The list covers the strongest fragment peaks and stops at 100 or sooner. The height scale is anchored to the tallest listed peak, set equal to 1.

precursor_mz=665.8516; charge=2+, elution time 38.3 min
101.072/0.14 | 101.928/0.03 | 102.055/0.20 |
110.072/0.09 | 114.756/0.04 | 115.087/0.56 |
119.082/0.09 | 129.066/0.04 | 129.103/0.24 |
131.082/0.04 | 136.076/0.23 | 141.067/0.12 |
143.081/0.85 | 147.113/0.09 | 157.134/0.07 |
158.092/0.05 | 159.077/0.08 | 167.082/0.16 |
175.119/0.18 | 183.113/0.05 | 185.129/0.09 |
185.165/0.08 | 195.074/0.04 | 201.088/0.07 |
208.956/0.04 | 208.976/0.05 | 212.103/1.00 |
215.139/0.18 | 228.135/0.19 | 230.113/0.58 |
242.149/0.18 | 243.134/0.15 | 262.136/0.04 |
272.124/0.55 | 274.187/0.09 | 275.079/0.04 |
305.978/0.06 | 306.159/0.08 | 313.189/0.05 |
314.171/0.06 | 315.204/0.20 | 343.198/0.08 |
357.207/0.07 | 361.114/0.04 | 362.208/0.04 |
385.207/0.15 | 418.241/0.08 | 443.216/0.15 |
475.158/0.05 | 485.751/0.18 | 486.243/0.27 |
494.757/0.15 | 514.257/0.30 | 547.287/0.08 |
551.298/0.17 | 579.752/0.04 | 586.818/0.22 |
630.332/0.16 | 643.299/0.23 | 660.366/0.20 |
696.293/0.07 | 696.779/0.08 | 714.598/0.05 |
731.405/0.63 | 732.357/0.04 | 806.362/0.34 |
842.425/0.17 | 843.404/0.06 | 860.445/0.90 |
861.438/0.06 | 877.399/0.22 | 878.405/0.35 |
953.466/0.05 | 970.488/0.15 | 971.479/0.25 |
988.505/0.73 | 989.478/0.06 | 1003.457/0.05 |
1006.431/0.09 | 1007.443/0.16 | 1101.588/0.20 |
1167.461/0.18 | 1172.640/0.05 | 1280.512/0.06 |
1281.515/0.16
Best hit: ASALQEALERDK
Confidence: 99%
Other possibilities: -
Theoretical neutral mass: 1329.6888 Da
Taxon: Homo sapiens
Precursor neutral mass: 1329.689 Da
Labelled peaks: y1 (147.113) | y2 (262.136) | y3 (418.241) | y4 (547.287) | y5 (660.366) | y6 (731.405) | y7 (860.445) | y8 (988.505) | y8 2+ (494.757) | y9 (1101.588) | y9 2+ (551.298) | y10 2+ (586.818) | y11 2+ (630.332) | b2 (159.077) | b3 (230.113) | b4 (343.198) | y1-H2O (129.103) | y8-H2O (970.488) | y8-NH3 (971.479) | y8-H2O 2+ (485.751) | y8-NH3 2+ (486.243) | b2-H2O (141.067) | b3-H2O (212.103) | a2 (131.082) | a4 (315.204) | internal-AL-CO (157.134) | internal-AL (185.129) | internal-EA (201.088) | internal-LE-CO (215.139) | internal-LQ (242.149) | internal-LE (243.134) | internal-ALQ (313.189) | internal-EAL (314.171) | imm(Q) (101.072) | imm(E) (102.055)
Another precursor seems to contribute: AAELVTQNC[Carbamidomethyl]EAYEAHMR, charge 3, m/z 664.97; its peaks: b2 (143.081) | y1 (175.119) | b3 (272.124) | y2 (306.159) | b4 (385.207) | y3 (443.216) | y4 (514.257) | y5 (643.299) | y6 (806.362) | y7 (877.399) | y10 (1280.512)

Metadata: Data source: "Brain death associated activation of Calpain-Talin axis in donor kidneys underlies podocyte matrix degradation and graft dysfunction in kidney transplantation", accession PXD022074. Sample source (organism): Homo sapiens. Experimental condition: run type: fraction series; material: kidney cortex biopsy, pooled; fraction: gel slice 14. Digestion protease: trypsin. Instrument | Q Exactive HF.